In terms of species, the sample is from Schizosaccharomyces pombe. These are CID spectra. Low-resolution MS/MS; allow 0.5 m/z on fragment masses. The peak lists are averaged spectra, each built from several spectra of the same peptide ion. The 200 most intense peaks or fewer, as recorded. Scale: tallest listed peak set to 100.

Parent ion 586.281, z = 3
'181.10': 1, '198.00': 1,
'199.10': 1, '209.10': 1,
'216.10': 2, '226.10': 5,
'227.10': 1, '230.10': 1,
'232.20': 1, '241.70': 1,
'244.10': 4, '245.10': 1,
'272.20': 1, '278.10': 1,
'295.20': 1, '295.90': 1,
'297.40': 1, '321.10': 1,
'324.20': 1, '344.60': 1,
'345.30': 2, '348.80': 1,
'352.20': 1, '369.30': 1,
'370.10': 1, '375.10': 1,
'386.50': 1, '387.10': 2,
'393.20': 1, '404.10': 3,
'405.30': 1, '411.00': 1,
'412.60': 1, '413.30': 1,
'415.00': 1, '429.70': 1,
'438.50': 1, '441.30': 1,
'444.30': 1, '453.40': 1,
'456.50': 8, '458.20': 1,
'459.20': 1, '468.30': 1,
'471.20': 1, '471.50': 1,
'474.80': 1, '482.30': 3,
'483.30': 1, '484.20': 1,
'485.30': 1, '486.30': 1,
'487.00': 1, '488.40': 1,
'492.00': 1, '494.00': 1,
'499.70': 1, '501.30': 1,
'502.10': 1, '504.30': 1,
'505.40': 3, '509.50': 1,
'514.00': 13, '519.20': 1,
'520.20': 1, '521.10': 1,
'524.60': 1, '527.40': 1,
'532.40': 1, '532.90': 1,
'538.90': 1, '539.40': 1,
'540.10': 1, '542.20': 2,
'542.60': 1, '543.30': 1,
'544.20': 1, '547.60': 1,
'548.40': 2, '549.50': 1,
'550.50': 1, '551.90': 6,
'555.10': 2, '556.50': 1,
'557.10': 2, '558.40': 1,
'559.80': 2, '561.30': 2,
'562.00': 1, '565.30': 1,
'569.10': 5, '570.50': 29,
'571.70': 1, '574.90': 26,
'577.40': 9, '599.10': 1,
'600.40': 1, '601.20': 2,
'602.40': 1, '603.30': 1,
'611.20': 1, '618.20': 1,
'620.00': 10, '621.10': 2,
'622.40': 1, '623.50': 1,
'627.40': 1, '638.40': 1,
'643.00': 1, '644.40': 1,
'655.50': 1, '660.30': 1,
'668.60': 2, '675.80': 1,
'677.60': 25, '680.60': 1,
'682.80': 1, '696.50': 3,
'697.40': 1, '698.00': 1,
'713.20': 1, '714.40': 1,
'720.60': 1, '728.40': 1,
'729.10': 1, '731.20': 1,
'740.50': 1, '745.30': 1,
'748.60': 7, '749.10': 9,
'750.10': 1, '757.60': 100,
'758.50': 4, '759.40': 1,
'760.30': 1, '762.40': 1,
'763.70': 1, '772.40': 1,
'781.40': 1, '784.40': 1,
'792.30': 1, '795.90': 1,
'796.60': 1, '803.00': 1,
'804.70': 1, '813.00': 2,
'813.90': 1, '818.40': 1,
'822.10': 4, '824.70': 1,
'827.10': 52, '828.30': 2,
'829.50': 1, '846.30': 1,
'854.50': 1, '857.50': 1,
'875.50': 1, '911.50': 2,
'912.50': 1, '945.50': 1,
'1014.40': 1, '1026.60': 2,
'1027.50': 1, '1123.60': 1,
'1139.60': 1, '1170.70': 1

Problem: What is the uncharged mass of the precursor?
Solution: 1755.821 Da, which is the difference m/z − 1.00728 multiplied by 3.

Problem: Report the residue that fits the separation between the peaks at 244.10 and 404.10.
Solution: The match is cysteine (C) with carbamidomethylation: gap 160.00, residue mass 160.03.

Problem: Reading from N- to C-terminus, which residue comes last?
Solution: Arginine, i.e. R.

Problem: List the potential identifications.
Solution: {"NEC[+57.0215]DVIDSQLTHLGR": "99%"}

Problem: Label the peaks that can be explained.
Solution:
* 216.10 = a2
* 226.10 = b2-H2O
* 244.10 = b2
* 404.10 = b3
* 405.30 = b3 M+1
* 456.50 = y8 2+
* 482.30 = y4
* 514.00 = y9 2+
* 548.40 = y14 3+
* 561.30 = y10-H2O 2+
* 570.50 = y10 2+
* 601.20 = b5-NH3
* 620.00 = y11 2+
* 677.60 = y12 2+
* 696.50 = y6
* 697.40 = y6 M+1
* 748.60 = y13-H2O 2+
* 757.60 = y13 2+
* 822.10 = y14 2+

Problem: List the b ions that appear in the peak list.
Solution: b2 and b3.